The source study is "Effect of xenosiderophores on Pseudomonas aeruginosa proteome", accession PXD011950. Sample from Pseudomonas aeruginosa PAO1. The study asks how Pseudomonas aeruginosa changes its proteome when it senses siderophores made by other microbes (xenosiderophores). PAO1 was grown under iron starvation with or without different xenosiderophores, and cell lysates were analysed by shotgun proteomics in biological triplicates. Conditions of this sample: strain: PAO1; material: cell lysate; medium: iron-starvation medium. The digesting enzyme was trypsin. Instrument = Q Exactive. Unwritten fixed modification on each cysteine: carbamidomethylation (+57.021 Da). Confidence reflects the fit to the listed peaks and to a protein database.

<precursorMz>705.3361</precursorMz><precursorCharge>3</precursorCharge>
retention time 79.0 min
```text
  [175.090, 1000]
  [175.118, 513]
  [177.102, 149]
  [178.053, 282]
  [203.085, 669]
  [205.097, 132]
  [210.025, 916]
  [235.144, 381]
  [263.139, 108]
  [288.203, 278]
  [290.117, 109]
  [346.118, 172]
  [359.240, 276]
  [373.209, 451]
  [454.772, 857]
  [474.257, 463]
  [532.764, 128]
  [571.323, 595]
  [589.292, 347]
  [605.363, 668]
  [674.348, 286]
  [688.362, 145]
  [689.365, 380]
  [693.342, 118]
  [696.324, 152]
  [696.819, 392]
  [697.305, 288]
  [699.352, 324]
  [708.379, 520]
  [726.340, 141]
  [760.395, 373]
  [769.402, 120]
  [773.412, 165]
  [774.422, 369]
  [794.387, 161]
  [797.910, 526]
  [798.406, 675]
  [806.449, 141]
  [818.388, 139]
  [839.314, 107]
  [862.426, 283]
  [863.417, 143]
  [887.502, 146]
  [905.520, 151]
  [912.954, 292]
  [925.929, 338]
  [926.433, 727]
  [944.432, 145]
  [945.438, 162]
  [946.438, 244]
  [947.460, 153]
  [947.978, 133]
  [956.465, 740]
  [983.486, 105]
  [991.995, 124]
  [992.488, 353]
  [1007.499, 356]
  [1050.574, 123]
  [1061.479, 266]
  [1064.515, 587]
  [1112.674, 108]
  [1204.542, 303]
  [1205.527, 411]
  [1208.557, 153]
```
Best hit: MASTEGGVDIEKVAHDTPEK (confidence 90%)
Modifications: none | Chemical formula: C88H144N24O34S | Intensity explained: 34% | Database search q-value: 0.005 | Protein match: Succinate--CoA ligase [ADP-forming] subunit beta (sucC, P53593) | Termini: one end was not made by the enzyme | Order not shown by the fragments: G7-A14, P18-K20
Assignments: 373.209 = y3, 474.257 = y4, 589.292 = y5, 726.340 = y6, 769.402 = y14(2+), 797.910 = y15(2+), 862.426 = y16(2+), 912.954 = y17(2+), 956.465 = y18(2+), 991.995 = y19(2+), 203.085 = b2, 290.117 = b3, 1007.499 = y9-NH3, 760.395 = y14-H2O(2+), 947.460 = y18-H2O(2+), 983.486 = y19-NH3(2+), 175.090 = a2, 798.406 = y15(2+) isotope